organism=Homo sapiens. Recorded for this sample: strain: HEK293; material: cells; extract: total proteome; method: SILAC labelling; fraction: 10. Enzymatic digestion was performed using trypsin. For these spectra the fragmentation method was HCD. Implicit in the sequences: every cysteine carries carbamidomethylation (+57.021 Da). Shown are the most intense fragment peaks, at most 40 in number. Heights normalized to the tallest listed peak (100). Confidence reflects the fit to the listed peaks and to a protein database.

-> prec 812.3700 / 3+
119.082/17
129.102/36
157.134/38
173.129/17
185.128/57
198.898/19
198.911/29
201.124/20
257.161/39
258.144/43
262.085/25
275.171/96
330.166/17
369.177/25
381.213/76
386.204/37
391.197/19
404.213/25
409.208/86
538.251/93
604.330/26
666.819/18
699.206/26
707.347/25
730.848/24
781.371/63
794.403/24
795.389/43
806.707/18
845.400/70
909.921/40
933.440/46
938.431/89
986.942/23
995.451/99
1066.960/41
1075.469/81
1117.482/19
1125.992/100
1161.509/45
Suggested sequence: IATCNGEQTQNREPESPYGQR
Assignment confidence: very high
Lower-ranked matches: none in contention
Theoretical neutral mass: 2434.0931 Da
Precursor mass error: -2.0 ppm
Intensity explained: 52%
Backbone bonds with an ion: 13 of 20
Protein: Terminal nucleotidyltransferase 4A (TENT4A, Q5XG87)
Protein positions: 572-592
Protein's organism: Homo sapiens
Observed mass: 2434.088 Da
Stretches of unproven order: N11-E13, P14-E15, S16-G19, Q20-R21
Identified fragments:
m/z 157.13: a2
m/z 185.13: b2
m/z 262.09: int. TC
m/z 666.82: y11(2+)
m/z 707.35: y6
m/z 730.85: y12(2+)
m/z 781.37: y13(2+)
m/z 845.40: y14(2+)
m/z 909.92: y15(2+)
m/z 933.44: y8
m/z 938.43: y16(2+)
m/z 986.94: y17-17(2+)
m/z 995.45: y17(2+)
m/z 1066.96: b19(2+)
m/z 1075.47: y18(2+)
m/z 1117.48: y19-17(2+)
m/z 1125.99: y19(2+)
m/z 1161.51: y20(2+)